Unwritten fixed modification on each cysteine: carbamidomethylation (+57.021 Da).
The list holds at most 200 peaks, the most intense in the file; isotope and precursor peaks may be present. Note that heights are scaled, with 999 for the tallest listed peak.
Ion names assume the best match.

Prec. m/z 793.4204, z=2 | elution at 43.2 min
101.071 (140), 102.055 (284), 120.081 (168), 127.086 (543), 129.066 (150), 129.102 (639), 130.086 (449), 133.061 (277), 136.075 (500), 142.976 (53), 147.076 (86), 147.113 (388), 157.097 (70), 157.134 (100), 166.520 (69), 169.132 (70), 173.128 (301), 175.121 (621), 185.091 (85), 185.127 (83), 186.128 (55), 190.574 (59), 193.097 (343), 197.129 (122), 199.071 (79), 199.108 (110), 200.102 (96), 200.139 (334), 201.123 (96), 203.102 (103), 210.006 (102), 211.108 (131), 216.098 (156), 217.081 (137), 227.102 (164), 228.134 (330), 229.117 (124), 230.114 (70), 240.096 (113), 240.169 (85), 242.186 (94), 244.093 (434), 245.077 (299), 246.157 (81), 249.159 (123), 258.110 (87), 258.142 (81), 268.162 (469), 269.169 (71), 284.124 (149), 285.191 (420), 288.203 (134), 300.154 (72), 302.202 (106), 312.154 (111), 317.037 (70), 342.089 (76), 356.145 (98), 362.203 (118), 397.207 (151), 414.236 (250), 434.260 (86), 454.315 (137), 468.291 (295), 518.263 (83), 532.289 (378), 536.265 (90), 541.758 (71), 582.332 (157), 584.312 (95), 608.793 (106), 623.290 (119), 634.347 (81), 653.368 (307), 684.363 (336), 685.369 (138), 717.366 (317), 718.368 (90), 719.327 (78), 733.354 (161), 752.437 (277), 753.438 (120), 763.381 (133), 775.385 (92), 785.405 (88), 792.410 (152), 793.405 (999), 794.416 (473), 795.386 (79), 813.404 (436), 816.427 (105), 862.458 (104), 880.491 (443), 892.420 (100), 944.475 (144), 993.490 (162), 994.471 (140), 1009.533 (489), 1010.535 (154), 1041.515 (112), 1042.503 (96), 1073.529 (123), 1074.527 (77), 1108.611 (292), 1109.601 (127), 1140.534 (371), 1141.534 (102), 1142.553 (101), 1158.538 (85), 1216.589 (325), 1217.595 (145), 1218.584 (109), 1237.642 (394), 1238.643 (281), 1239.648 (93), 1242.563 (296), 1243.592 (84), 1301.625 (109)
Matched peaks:
| m/z | ion |
|---|---|
| 175.121 | y1 |
| 532.289 | y4 |
| 717.366 | y6 |
| 816.427 | y7 |
| 1073.529 | y9 |
| 1301.625 | y11 |
| 285.191 | b2 |
| 414.236 | b3 |
| 468.291 | y4-CH4SO |
| 582.332 | y5-CH4SO |
| 653.368 | y6-CH4SO |
| 752.437 | y7-CH4SO |
| 880.491 | y8-CH4SO |
| 1009.533 | y9-CH4SO |
| 1108.611 | y10-CH4SO |
| 1237.642 | y11-CH4SO |
| 268.162 | b2-NH3 |
| 397.207 | b3-NH3 |
| 101.071 | imm(Q) |
| 102.055 | imm(E) |
| 718.368 | y6 isotope |
| 753.438 | y7-CH4SO isotope |
| 1010.535 | y9-CH4SO isotope |
| 1074.527 | y9 isotope |
| 1238.643 | y11-CH4SO isotope |
| 1239.648 | y11-CH4SO 2nd isotope |
Call: LK[Carbamyl]EVEQVANPIM[Oxidation]R, medium, 80% / [Carbamyl]-LKEVEQVANPIM[Oxidation]R, very low, 5%
Protein match: BiP (Q41074); Species: Phaeodactylum tricornutum

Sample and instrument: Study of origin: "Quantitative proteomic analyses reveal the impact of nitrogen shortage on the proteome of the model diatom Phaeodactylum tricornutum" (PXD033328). Species sampled: Phaeodactylum tricornutum. Sample details: strain: Pt1 CCMP2561; material: cells; time: 7 days. The peptides result from digestion with trypsin. Spectra from Q Exactive HF, fragmentation method HCD.